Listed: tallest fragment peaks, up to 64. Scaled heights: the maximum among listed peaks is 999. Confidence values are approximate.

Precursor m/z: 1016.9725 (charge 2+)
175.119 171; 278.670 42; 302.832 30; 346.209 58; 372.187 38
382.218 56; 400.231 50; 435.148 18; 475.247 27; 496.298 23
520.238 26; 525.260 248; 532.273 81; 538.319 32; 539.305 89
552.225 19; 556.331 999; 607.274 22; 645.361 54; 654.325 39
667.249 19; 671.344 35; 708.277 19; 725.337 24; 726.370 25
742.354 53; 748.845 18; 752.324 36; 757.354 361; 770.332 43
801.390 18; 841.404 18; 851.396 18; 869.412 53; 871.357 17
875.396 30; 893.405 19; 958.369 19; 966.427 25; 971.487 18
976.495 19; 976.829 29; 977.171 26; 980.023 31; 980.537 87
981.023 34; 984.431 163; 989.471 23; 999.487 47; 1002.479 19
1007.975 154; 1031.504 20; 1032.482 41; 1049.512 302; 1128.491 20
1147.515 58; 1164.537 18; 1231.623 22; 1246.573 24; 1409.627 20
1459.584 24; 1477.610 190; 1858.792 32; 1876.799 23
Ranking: {"FGISDSYVDGSSFDPQRR": "90%"}
Modifications: none
Formula: C88H129N25O31
Calculated mass: 2031.9286 Da
Error: +0.9 ppm
Explained intensity: 72%
Cleavages seen: 8 of 17
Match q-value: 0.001
Measured neutral mass: 2031.930 Da
Peptide ends: one end was not made by the enzyme
Stretches of unproven order: F1-D5, G10-S11, S12-D14, P15-R17
Interpreted peaks:
175.12,y(1)
382.22,int PQR
520.24,b(5)
525.26,y(9)^2
538.32,y(4)-18
539.31,y(4)-17
556.33,y(4)
607.27,b(6)
654.33,y(5)-17
748.85,y(13)-17^2
752.32,b(7)-18
757.35,y(13)^2
770.33,b(7)
851.40,b(8)-18
966.43,b(9)-18
984.43,b(9)
1007.98,p-18^2
1031.50,y(9)-18
1032.48,y(9)-17
1049.51,y(9)
1128.49,b(11)
1147.52,y(10)-17
1164.54,y(10)
1246.57,y(11)-17
1477.61,b(14)

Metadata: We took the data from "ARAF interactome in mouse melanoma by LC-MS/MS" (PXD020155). The sample was prepared from Mus musculus. Sample details: strain: NRAS-mutated mouse melanoma cells; material: cultured melanoma cells; medium: HAM F-12 with 10% fetal bovine serum; extract: anti-ARAF immunoprecipitation, on-bead tryptic digest. Enzyme: trypsin. Acquisition details: instrument Q Exactive HF-X, fragmentation HCD.